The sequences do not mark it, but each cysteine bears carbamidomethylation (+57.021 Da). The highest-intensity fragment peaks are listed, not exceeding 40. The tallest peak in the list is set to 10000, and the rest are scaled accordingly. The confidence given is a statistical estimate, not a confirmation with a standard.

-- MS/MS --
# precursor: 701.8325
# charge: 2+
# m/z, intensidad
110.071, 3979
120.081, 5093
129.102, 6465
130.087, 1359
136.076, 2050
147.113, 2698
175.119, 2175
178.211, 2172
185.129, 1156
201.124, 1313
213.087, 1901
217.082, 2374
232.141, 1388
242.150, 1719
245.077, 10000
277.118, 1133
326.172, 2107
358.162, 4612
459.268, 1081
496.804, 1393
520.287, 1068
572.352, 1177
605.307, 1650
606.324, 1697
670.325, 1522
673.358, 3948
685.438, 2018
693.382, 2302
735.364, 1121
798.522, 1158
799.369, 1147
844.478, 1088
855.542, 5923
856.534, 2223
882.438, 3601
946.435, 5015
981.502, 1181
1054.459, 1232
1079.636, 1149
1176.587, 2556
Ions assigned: 147.113 -> y1, 670.325 -> y6, 799.369 -> y7, 946.435 -> y8, 245.077 -> b2, 358.162 -> b3, 129.102 -> y1-H2O, 130.087 -> y1-NH3, 201.124 -> y2-NH3, 606.324 -> y6-CH4SO, 735.364 -> y7-CH4SO, 882.438 -> y8-CH4SO, 981.502 -> y9-CH4SO, 217.082 -> a2, 120.081 -> imm(F)
Ranked matches:
1) DELVFETGFM[Oxidation]AK, 99%
Matched intensity: 50%
Cleavages seen: 6 of 11
Residues the ladder does not order: D1-E2, T7-A11

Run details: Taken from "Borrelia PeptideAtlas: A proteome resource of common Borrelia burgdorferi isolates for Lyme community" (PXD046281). Taxon: Borreliella burgdorferi. Conditions of this sample: run type: fraction series; strain: B31-5A4; extract: total proteome, high pH reversed-phase fractionation; fraction: fraction 13.